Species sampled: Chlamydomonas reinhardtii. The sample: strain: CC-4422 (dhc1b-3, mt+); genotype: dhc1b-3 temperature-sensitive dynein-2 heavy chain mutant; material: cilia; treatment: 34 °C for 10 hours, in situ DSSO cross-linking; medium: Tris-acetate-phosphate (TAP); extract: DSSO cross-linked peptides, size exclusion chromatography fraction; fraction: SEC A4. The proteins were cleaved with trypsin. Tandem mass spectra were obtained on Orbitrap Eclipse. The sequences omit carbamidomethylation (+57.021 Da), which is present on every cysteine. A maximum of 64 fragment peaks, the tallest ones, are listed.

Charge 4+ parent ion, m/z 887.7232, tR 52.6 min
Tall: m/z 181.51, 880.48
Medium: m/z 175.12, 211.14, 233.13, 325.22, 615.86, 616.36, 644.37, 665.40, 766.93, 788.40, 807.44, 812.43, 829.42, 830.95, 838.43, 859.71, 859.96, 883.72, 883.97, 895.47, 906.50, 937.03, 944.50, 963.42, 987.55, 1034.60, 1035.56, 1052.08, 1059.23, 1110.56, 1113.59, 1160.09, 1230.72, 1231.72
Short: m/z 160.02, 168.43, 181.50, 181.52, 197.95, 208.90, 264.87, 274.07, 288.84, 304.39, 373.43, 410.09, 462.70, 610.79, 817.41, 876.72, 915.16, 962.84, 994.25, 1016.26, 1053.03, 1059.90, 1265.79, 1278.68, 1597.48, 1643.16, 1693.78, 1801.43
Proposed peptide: LPYACSIGRDSLLQTLVESDVPVKVYGTPTLR, 90%
Theoretical neutral mass: 3546.8756 Da
Intensity explained: 36%
Backbone bonds with an ion: 14 of 31
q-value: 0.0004
Protein match: Ion transport domain-containing protein (CHLRE_10g434600v5, A0A2K3DA34)
Position in protein: 1350-1381
Protein's organism: Chlamydomonas reinhardtii
Measured neutral mass: 3546.864 Da
Order not shown by the fragments: L1-P2, Y3-I7, G8-S11, L12-Q14, E18-D20, P22-V23, G27-L31
Identified fragments:
mz,ion
175.12,y1
644.37,y6
807.44,y7
906.50,y8
1034.60,y9
1230.72,y11
615.86,y11(2+)
665.40,y12(2+)
830.95,y15(2+)
880.48,y16(2+)
937.03,y17(2+)
987.55,y18(2+)
915.16,y25(3+)
211.14,b2
610.79,b11(2+)
838.43,b15(2+)
944.50,b17(2+)
829.42,b15-18(2+)
325.22,internal-PVK
616.36,y11(2+) iso1
1231.72,y11 iso1